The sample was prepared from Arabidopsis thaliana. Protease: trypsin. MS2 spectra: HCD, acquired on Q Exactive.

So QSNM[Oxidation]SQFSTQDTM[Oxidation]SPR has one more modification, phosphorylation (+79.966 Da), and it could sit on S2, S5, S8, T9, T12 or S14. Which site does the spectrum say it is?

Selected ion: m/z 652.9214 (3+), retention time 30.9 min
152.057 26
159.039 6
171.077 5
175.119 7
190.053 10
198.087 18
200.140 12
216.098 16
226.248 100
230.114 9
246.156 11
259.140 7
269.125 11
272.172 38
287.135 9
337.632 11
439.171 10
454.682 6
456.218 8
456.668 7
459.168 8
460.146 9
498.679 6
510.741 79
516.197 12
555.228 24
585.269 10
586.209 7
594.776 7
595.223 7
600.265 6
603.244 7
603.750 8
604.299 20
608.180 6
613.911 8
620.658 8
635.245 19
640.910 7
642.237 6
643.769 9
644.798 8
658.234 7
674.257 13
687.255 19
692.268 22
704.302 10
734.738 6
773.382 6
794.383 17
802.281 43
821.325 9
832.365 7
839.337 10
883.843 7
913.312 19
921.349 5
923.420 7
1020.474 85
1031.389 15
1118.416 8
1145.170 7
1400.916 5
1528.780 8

S14, not T12, is consistent with y3 at 439.171 and y4 at 586.209. A modification at S14 accounts for y3 at 439.171, y5 at 687.255 and y6 at 802.281, whereas one at T9 does not. S14, not S8, is consistent with y5 at 687.255, y6 at 802.281 and y8 at 1031.389. So it is S14: QSNM[Oxidation]SQFSTQDTM[Oxidation]S[Phospho]PR.

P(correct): 99%
Ions assigned: 802.281 = y6 | 272.172 = y2 | 692.268 = b6 | 687.255 = y5 | 913.312 = y7-NH3 | 198.087 = b2-H2O | 216.098 = b2 | 1031.389 = y8 | 674.257 = b6-H2O | 516.197 = y8 2+ | 439.171 = y3 | 704.302 = y6-H3PO4 | 839.337 = b7 | 460.146 = b4-NH3 | 821.325 = b7-H2O | 459.168 = b4-H2O | 1118.416 = y9 | 586.209 = y4 | 175.119 = y1 | 832.365 = y7-H3PO4 | 456.668 = y7-H2O 2+